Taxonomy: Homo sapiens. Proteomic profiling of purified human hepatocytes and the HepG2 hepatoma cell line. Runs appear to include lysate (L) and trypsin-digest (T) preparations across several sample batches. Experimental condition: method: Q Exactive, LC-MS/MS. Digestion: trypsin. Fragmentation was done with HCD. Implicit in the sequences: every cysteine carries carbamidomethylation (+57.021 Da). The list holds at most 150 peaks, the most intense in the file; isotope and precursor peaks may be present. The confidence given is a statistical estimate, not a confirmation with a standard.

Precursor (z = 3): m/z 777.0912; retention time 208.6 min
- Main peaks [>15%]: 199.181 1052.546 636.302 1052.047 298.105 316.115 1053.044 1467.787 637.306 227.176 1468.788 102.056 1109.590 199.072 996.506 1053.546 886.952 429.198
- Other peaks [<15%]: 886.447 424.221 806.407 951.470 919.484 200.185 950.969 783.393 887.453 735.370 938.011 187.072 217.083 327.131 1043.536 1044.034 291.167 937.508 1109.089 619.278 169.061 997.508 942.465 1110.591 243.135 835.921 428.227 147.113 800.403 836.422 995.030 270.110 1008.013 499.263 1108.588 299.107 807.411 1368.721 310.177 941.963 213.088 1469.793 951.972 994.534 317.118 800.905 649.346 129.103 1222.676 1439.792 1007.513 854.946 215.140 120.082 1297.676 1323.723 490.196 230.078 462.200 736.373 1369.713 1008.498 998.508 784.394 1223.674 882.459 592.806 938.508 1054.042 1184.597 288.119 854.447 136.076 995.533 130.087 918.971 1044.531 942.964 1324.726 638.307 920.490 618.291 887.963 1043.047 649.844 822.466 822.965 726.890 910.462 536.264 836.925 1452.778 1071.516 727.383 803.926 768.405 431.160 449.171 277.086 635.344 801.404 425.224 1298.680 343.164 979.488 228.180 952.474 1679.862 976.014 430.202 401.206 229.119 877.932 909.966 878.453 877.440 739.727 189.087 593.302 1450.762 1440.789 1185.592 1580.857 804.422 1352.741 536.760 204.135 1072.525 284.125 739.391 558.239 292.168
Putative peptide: IIN[Deamidated]NTENLVRELLAVPDNYK
How sure: 0.90
Alternative assignments: IINN[Deamidated]TENLVRELLAVPDNYK - 0.10
Same sequence; the site is what is uncertain.
PTMs: deamidation on N3
Molecular formula: C103H169N27O34
Monoisotopic mass: 2328.2325 Da
Matched intensity: 52%
Bond coverage: 12 of 19
Protein: Phosphoserine aminotransferase (PSAT1, Q9Y617)
Measured neutral mass: 2328.252 Da
Order not fixed by the main ion series: T5-E6, N7-E11, P16-D17
Peak assignments (first sequence): 147.113 y1, 310.177 y2, 424.221 y3, 636.302 y5, 735.370 y6, 806.407 y7, 822.466 y14^2+, 937.508 y16^2+, 994.534 y17^2+, 1052.047 y18^2+, 1108.588 y19^2+, 739.391 y19^3+, 227.176 b2, 1297.676 b11, 649.346 b11^2+, 129.103 y1-18, 130.087 y1-17, 292.168 y2-18, 618.291 y5-18, 619.278 y5-17, 1043.047 y18-18^2+, 1043.536 y18-17^2+, 199.181 a2, 213.088 internal PD, 215.140 internal EL-28, 229.119 internal IN[Deamidated], 230.078 internal N[Deamidated]N, 243.135 internal EL, 327.131 internal PDN, 343.164 internal IN[Deamidated]N, 490.196 internal PDNY, 102.056 imm E, 136.076 imm Y, 200.185 a2 13C, 228.180 b2 13C, 425.224 y3 13C, 637.306 y5 13C, 638.307 y5 13C2, 649.844 b11^2+ 13C, 736.373 y6 13C, 739.727 y19^3+ 13C, 807.411 y7 13C, 822.965 y14^2+ 13C, 938.011 y16^2+ 13C, 938.508 y16^2+ 13C2, 995.030 y17^2+ 13C, 995.533 y17^2+ 13C2, 1044.034 y18-17^2+ 13C, 1044.531 y18-17^2+ 13C2, 1052.546 y18^2+ 13C, 1053.044 y18^2+ 13C2, 1053.546 y18^2+ 13C3, 1109.089 y19^2+ 13C, 1109.590 y19^2+ 13C2, 1298.680 b11 13C